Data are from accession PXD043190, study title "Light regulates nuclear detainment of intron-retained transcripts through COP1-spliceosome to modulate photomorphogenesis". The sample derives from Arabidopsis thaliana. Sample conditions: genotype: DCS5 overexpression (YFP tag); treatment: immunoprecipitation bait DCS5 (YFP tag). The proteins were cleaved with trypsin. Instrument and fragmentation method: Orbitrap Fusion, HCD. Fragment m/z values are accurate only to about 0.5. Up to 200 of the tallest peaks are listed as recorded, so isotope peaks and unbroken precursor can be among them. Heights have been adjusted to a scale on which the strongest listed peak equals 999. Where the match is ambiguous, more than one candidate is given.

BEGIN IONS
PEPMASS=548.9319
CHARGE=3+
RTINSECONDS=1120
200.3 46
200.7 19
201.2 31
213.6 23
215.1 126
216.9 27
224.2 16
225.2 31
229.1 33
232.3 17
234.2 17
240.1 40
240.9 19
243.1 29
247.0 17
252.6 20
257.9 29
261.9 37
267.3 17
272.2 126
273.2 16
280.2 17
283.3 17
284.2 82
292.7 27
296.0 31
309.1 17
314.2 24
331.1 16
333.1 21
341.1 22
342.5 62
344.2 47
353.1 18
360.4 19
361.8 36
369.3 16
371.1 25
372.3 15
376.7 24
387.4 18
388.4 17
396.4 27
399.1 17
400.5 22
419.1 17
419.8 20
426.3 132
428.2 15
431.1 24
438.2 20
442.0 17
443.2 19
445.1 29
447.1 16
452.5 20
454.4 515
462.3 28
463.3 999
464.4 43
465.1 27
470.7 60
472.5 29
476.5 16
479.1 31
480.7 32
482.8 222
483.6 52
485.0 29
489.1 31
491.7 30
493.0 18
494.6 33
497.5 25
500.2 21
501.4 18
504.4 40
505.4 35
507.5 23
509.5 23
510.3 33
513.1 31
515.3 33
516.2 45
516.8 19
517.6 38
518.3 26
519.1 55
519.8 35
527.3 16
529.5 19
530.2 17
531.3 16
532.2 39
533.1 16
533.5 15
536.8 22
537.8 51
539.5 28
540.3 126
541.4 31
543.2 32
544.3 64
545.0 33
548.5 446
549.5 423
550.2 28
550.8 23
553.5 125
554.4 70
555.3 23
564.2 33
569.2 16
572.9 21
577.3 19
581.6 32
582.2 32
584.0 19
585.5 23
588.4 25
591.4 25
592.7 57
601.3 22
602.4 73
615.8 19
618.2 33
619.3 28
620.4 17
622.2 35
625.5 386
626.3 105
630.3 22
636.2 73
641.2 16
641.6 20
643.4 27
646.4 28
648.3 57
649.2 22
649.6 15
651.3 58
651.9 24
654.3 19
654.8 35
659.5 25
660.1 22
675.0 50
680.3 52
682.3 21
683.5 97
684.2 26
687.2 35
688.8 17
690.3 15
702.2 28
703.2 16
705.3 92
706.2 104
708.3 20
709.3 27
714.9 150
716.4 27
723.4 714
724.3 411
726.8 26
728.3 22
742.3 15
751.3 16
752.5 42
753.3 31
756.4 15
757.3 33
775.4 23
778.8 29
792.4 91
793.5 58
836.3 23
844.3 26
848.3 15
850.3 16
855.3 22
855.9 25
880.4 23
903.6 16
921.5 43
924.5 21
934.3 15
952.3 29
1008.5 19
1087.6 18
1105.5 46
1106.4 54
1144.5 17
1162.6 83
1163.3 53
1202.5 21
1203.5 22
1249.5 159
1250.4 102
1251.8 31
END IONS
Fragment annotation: 648.3 = y7 | 705.3 = y8 | 792.4 = y9 | 1105.5 = y12 | 553.5 = y12^2 | 1162.6 = y13 | 1249.5 = y14 | 625.5 = y14^2 | 723.4 = y16^2 | 482.8 = y16^3 | 540.3 = b6 | 706.2 = b8-H2O | 683.5 = b16-H2O^2 | 541.4 = b6 iso1 | 649.2 = y7 iso1 | 793.5 = y9 iso1 | 1250.4 = y14 iso1
Match: AQPVSGPSESGGSGGKDK
Confidence in the match: confident, 99%
Other contenders: none
Modifications: none
Molecular formula: C66H109N21O28
Precursor error: -0.7 ppm
Matched intensity: 23%
Bond coverage: 7 of 17
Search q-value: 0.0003
Termini: one end was not made by the enzyme